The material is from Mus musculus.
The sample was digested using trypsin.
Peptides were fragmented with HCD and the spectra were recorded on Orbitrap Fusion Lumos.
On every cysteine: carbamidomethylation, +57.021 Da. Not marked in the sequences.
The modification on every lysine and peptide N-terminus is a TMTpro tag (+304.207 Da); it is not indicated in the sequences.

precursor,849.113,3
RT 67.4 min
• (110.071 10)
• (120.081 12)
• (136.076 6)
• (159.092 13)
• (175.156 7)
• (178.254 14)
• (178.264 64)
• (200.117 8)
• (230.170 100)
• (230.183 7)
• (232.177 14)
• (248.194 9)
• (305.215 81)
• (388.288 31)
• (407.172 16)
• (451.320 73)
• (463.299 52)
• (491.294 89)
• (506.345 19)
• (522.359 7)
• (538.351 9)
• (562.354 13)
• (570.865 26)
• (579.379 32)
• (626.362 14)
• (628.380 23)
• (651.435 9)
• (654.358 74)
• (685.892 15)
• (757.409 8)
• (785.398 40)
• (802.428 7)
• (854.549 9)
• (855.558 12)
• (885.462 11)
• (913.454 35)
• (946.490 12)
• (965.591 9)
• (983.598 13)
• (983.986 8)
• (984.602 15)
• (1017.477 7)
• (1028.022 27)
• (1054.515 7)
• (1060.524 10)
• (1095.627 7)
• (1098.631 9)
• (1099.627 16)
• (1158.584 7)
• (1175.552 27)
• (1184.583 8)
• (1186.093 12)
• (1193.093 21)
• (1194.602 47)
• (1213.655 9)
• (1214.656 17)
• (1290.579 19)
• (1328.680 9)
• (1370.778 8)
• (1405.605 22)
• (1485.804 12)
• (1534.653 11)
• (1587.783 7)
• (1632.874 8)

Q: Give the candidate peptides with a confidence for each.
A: WYMQFDDDEKQK
ID confidence: 99%

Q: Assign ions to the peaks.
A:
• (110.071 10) ?
• (120.081 12) Imm-F
• (136.076 6) Imm-Y
• (159.092 13) Imm-W
• (175.156 7) ?
• (178.254 14) ?
• (178.264 64) ?
• (200.117 8) ?
• (230.170 100) ?
• (230.183 7) ?
• (232.177 14) ?
• (248.194 9) ?
• (305.215 81) tag ion
• (388.288 31) ?
• (407.172 16) ?
• (451.320 73) y1
• (463.299 52) a1
• (491.294 89) b1
• (506.345 19) y3²⁺
• (522.359 7) ?
• (538.351 9) ?
• (562.354 13) y2-NH3
• (570.865 26) y4²⁺
• (579.379 32) y2
• (626.362 14) a2
• (628.380 23) y5²⁺
• (651.435 9) ?
• (654.358 74) b2
• (685.892 15) y6²⁺
• (757.409 8) a3
• (785.398 40) b3
• (802.428 7) ?
• (854.549 9) ?
• (855.558 12) ?
• (885.462 11) a4
• (913.454 35) b4
• (946.490 12) y10²⁺
• (965.591 9) ?
• (983.598 13) ?
• (983.986 8) b10²⁺
• (984.602 15) ?
• (1017.477 7) ?
• (1028.022 27) y11²⁺
• (1054.515 7) ?
• (1060.524 10) b5
• (1095.627 7) ?
• (1098.631 9) ?
• (1099.627 16) ?
• (1158.584 7) ?
• (1175.552 27) b6
• (1184.583 8) ?
• (1186.093 12) ?
• (1193.093 21) ?
• (1194.602 47) ?
• (1213.655 9) ?
• (1214.656 17) ?
• (1290.579 19) b7
• (1328.680 9) ?
• (1370.778 8) y6
• (1405.605 22) b8
• (1485.804 12) y7
• (1534.653 11) b9
• (1587.783 7) ?
• (1632.874 8) y8

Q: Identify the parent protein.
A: AP-2 complex subunit sigma (Ap2s1, P62743), residues 19 to 30.

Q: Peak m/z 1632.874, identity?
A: That's y8 at m/z 1632.874, in other words the last 8 residues (FDDDEKQK), charge 1+.

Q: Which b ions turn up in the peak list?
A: b1, b2, b3, b4, b5, b6, b7, b8, b9 and b10.